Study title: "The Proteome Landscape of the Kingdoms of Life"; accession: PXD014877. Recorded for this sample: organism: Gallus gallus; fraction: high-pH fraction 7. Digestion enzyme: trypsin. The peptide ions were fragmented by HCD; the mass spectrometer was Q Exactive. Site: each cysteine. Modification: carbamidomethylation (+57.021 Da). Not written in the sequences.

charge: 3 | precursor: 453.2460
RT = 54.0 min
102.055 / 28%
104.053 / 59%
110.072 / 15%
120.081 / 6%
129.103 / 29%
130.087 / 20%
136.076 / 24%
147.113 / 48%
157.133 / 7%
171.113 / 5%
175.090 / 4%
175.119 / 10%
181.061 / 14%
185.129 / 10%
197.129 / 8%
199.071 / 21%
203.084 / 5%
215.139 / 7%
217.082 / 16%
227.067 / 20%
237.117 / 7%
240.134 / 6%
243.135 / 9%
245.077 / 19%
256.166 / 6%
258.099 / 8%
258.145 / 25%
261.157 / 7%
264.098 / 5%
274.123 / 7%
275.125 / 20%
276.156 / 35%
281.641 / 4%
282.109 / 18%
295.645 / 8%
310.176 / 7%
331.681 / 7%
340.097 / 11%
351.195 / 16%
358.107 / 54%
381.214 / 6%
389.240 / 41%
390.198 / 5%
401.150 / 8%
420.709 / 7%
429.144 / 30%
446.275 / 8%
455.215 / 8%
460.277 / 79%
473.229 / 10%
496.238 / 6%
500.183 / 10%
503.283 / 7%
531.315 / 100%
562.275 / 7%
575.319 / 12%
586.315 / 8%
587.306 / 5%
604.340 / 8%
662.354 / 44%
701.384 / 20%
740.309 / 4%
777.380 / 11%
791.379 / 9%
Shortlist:
1. HHPTIAPTLEGGK (0.99)
Formula: C60H96N18O18
Observed mass: 1356.716 Da
Order not shown by the fragments: P3-T4, P7-T8
Peak labels: imm E (102.055), imm H (110.072), y1-H2O (129.103), y1-NH3 (130.087), y1 (147.113), b4++ (237.117), y3 (261.157), b2 (275.125), y7++ (351.195), y4 (390.198), b4-H2O (455.215), b4 (473.229), y5 (503.283), b5 (586.315), y6-NH3 (587.306), y7 (701.384)